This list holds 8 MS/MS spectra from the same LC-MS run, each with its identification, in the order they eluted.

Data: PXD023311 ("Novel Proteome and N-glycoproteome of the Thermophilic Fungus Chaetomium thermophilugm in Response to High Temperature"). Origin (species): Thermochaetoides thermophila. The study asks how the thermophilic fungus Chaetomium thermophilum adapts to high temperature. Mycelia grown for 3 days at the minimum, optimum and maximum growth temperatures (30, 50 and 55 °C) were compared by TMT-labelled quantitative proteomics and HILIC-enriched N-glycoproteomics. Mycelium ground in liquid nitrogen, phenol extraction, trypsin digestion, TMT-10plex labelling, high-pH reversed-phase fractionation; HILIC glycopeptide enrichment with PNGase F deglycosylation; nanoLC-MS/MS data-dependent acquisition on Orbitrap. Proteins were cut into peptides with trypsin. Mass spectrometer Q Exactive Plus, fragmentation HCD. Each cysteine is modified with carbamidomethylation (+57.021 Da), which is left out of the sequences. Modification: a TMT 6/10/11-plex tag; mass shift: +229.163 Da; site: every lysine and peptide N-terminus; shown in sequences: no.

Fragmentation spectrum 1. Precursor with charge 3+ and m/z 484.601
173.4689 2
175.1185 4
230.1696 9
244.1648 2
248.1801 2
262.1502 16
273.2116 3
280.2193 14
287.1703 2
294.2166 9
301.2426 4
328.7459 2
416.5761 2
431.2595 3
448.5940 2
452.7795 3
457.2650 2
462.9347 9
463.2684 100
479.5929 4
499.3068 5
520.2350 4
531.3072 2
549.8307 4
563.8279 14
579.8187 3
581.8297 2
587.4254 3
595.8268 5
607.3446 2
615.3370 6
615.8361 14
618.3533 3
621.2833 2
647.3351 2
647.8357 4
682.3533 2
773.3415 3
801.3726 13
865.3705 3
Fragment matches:
  175.1185 y1 +R
  262.1502 y2 +S
  520.2350 y4 +EE
  621.2833 y5 +T
  865.3705 y7 +PM[Oxidation]
  587.4254 b1 +K
  294.2166 b1++
  531.3072 b5++
  595.8268 b6++ +E
  801.3726 y7-CH4SO
  463.2684 parent-CH4SO+++
  230.1696 tag ion
Possible identities:
#1 KPM[Oxidation]TEESR (firm, 99%)
Monoisotopic mass: 1450.7856 Da
Matched intensity: 59%

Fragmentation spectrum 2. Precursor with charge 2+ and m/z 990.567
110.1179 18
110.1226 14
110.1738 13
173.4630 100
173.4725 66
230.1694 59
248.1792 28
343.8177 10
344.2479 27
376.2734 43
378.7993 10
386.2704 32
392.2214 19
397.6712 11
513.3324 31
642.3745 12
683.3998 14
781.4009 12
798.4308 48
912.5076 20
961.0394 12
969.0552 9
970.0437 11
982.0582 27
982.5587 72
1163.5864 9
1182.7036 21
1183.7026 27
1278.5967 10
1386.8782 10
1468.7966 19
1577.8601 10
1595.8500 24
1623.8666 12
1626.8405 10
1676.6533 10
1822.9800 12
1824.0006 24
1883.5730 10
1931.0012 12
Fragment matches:
  376.2734 y1 +K
  513.3324 y2 +H
  642.3745 y3 +E
  1182.7036 y9
  386.2704 b1 +R
  683.3998 b4 +PAE
  798.4308 b5 +D
  982.5587 b7 +LA
  781.4009 b5-NH3
  982.0582 parent-NH3++
  230.1694 tag ion
  1183.7026 y9 M+1
Possible identities:
#1 RPAEDLAATALEHK (firm, 99%)
Monoisotopic mass: 1979.1206 Da
Matched intensity: 42%

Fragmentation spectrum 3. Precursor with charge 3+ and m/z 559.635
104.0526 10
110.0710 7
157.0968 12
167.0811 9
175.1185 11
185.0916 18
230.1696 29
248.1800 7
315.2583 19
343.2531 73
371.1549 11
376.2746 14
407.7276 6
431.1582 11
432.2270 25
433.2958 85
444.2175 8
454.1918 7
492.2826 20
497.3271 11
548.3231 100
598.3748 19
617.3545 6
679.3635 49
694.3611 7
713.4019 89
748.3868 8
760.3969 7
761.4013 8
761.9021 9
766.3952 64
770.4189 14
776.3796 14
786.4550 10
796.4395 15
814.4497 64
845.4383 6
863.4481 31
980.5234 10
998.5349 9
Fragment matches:
  376.2746 y1 +K
  433.2958 y2 +G
  548.3231 y3 +D
  679.3635 y4 +M
  766.3952 y5 +S
  863.4481 y6 +P
  432.2270 y6++
  343.2531 b1 +I
  497.3271 b3 +PG
  598.3748 b4 +T
  713.4019 b5 +D
  814.4497 b6 +T
  998.5349 b8 +PS
  748.3868 y5-H2O
  845.4383 y6-H2O
  796.4395 b6-H2O
  980.5234 b8-H2O
  315.2583 a1
  786.4550 a6
  157.0968 internal PS-CO
  167.0811 internal PS-H2O
  185.0916 internal PS
  371.1549 internal PGTD
  431.1582 internal PSMD
  104.0526 imm M
  230.1696 tag ion
Possible identities:
#1 IPGTDTPSMDGK (firm, 99%)
Monoisotopic mass: 1675.8857 Da
Matched intensity: 86%

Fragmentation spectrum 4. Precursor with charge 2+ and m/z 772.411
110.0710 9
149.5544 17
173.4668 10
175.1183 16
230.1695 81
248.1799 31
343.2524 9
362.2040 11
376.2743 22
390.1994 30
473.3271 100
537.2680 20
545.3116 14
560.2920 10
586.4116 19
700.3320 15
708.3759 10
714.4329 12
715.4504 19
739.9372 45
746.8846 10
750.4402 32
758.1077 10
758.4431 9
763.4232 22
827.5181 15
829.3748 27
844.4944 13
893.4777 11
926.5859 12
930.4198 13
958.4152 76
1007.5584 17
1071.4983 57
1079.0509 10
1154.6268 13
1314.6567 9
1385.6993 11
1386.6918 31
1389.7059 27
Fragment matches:
  376.2743 y1 +K
  473.3271 y2 +P
  586.4116 y3 +L
  715.4504 y4 +E
  844.4944 y5 +E
  1007.5584 y6 +Y
  1154.6268 y7 +F
  390.1994 b1 +C
  537.2680 b2 +F
  700.3320 b3 +Y
  829.3748 b4 +E
  958.4152 b5 +E
  1071.4983 b6 +L
  362.2040 a1
  930.4198 a5
  230.1695 tag ion
Possible identities:
#1 CFYEELPK (firm, 99%)
Monoisotopic mass: 1542.8158 Da
Matched intensity: 58%

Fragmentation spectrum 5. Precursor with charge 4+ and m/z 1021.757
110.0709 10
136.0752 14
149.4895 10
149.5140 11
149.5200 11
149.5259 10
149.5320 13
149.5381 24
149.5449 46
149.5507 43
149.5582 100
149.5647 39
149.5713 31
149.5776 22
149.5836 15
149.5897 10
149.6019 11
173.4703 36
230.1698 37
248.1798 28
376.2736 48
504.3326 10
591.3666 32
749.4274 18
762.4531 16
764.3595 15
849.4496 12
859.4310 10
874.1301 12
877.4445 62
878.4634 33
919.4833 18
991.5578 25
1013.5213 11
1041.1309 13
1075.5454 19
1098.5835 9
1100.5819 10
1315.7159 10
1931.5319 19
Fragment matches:
  376.2736 y1 +K
  504.3326 y2 +Q
  591.3666 y3 +S
  749.4274 y5 +SA
  878.4634 y6 +E
  991.5578 y7 +L
  919.4833 y16++
  764.3595 b6
  877.4445 b7 +I
  1075.5454 b9 +PT
  859.4310 b7-H2O
  849.4496 a7
  230.1698 tag ion
Possible identities:
#1 SDSGSTIPTPLNAGVETSSSEPSGSNFASVLESASQK (good, 90%)
Monoisotopic mass: 4083.0174 Da
Matched intensity: 37%

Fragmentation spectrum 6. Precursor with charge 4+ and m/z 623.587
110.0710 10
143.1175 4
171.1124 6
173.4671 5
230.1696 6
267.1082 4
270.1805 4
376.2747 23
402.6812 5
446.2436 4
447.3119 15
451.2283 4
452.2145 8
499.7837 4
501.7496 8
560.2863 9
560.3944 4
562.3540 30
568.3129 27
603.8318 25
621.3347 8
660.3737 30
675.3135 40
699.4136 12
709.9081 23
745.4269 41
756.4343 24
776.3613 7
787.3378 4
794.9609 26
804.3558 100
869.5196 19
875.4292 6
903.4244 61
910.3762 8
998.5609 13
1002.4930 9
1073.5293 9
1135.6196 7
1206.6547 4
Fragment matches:
  376.2747 y1 +K
  562.3540 y2 +W
  699.4136 y3 +H
  756.4343 y4 +G
  869.5196 y5 +L
  998.5609 y6 +E
  499.7837 y6++
  1135.6196 y7 +H
  568.3129 y7++
  1206.6547 y8 +A
  603.8318 y8++
  660.3737 y9++ +L
  709.9081 y10++ +V
  745.4269 y11++ +A
  794.9609 y12++ +V
  446.2436 b2 +SE
  560.2863 b3 +N
  675.3135 b4 +D
  804.3558 b5 +E
  903.4244 b6 +V
  1002.4930 b7 +V
  1073.5293 b8 +A
  776.3613 a5
  875.4292 a6
  143.1175 internal VA-CO
  171.1124 internal VA
  267.1082 internal HE
  270.1805 internal VVA
  451.2283 internal LAHE
  110.0710 imm H
  230.1696 tag ion
Possible identities:
#1 SENDEVVAVLAHELGHWK (firm, 99%)
Monoisotopic mass: 2490.3273 Da
Matched intensity: 90%

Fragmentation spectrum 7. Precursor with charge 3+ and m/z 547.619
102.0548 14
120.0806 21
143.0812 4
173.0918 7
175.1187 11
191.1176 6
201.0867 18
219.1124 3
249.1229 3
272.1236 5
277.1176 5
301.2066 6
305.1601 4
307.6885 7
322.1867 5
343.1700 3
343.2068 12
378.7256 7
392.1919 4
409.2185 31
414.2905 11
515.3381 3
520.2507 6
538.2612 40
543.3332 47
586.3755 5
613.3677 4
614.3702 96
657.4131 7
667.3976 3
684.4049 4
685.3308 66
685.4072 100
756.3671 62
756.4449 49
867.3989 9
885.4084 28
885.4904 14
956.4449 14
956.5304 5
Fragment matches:
  175.1187 y1 +R
  322.1867 y2 +F
  409.2185 y3 +S
  538.2612 y4 +E
  685.3308 y5 +F
  343.1700 y5++
  756.3671 y6 +A
  885.4084 y7 +E
  956.4449 y8 +A
  301.2066 b1 +A
  414.2905 b2 +I
  543.3332 b3 +E
  614.3702 b4 +A
  685.4072 b5 +A
  756.4449 b6 +A
  885.4904 b7 +E
  956.5304 b8 +A
  305.1601 y2-NH3
  392.1919 y3-NH3
  520.2507 y4-H2O
  867.3989 y7-H2O
  667.3976 b5-H2O
  515.3381 a3
  586.3755 a4
  657.4131 a5
  143.0812 internal AA
  173.0918 internal EA-CO
  191.1176 internal AF-CO
  201.0867 internal EA
  219.1124 internal AF
  249.1229 internal FE-CO
  272.1236 internal EAA
  277.1176 internal FE
  102.0548 imm E
  120.0806 imm F
Possible identities:
#1 AIEAAAEAFESFR (firm, 99%)
Monoisotopic mass: 1639.8409 Da
Matched intensity: 95%

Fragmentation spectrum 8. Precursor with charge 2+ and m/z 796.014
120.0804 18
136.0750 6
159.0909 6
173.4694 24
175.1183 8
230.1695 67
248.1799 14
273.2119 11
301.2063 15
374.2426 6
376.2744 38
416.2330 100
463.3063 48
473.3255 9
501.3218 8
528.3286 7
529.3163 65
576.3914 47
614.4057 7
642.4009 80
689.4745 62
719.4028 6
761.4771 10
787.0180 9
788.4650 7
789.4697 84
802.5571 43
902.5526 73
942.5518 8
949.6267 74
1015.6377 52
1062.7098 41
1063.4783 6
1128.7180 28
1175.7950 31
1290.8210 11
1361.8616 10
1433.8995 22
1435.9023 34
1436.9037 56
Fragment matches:
  376.2744 y1 +K
  463.3063 y2 +S
  576.3914 y3 +L
  689.4745 y4 +I
  802.5571 y5 +I
  949.6267 y6 +F
  1062.7098 y7 +I
  1175.7950 y8 +I
  1290.8210 y9 +D
  301.2063 b1 +A
  416.2330 b2 +D
  529.3163 b3 +I
  642.4009 b4 +I
  789.4697 b5 +F
  902.5526 b6 +I
  1015.6377 b7 +I
  1128.7180 b8 +L
  273.2119 a1
  501.3218 a3
  614.4057 a4
  761.4771 a5
  374.2426 internal IIF
  120.0804 imm F
  230.1695 tag ion
Possible identities:
#1 ADIIFIILSK (firm, 99%)
Monoisotopic mass: 1590.0162 Da
Matched intensity: 81%